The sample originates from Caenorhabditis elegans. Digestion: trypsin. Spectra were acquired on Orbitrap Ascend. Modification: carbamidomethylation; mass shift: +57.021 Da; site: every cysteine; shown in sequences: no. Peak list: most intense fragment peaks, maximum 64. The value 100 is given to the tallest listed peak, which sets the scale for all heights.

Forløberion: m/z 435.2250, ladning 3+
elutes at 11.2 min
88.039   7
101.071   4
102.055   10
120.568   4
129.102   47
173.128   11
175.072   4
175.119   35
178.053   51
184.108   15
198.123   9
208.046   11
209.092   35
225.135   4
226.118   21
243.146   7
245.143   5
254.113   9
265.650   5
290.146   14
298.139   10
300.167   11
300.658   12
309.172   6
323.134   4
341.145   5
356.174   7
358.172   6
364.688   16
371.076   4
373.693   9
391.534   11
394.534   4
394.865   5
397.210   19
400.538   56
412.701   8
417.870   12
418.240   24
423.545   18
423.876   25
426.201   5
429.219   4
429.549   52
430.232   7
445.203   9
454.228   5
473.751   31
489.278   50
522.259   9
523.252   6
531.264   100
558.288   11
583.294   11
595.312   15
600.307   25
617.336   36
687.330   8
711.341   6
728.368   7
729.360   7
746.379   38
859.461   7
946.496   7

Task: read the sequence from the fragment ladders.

The precursor, m/z 435.2250 with charge state 3+, has neutral mass 1302.653 Da.

y ions: C-terminus first, starting mass water plus a proton (19.018):
y1 175.119: +156.101 = R
y2 290.146: +115.027 = D
y3 418.240: +128.094 = K
y4 489.278: +71.038 = A
y5 617.336: +128.058 = Q
y6 746.379: +129.043 = E
y7 859.461: +113.082 = L/I
y8 946.496: +87.035 = S
MH+ exceeds the last y ion by 357.16, corresponding to an unassigned stretch

b ladder as read from the N-terminus, with a proton (1.007) as the base:
b2 243.146: +242.139 = a gap that may be E + L/I, or K + N (this step gives no order)
b3 358.172: +115.026 = D
b4 445.203: +87.031 = S
b5 558.288: +113.085 = L/I
b6 687.330: +129.042 = E

Reading, N- to C-terminus: (242.139 Da)DSLEQAKDR (unresolved stretches are given as masses). I and L are not distinguished.

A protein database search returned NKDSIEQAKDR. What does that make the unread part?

242.139: NK, 242.138 by calculation
The whole peptide comes to 1302.653 Da, against 1302.653 measured.

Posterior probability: 99%
Fragment annotation:
- immonium D, 88.04
- immonium Q, 101.07
- immonium E, 102.06
- y1, 175.12
- b2-H2O, 225.14
- b2-NH3, 226.12
- b2, 243.15
- y4^2, 245.14
- y2, 290.15
- y5-H2O^2, 300.17
- y5-NH3^2, 300.66
- y5^2, 309.17
- b3-NH3, 341.15
- b3, 358.17
- y6-H2O^2, 364.69
- y6^2, 373.69
- y10^3, 397.21
- y3, 418.24
- p-H2O^3, 429.22
- p-NH3^3, 429.55
- y7^2, 430.23
- b4, 445.20
- y8^2, 473.75
- y4, 489.28
- y9-H2O^2, 522.26
- y9^2, 531.26
- b5, 558.29
- y10^2, 595.31
- y5-NH3, 600.31
- y5, 617.34
- b6, 687.33
- y6-H2O, 728.37
- y6, 746.38
- y7, 859.46
- y8, 946.50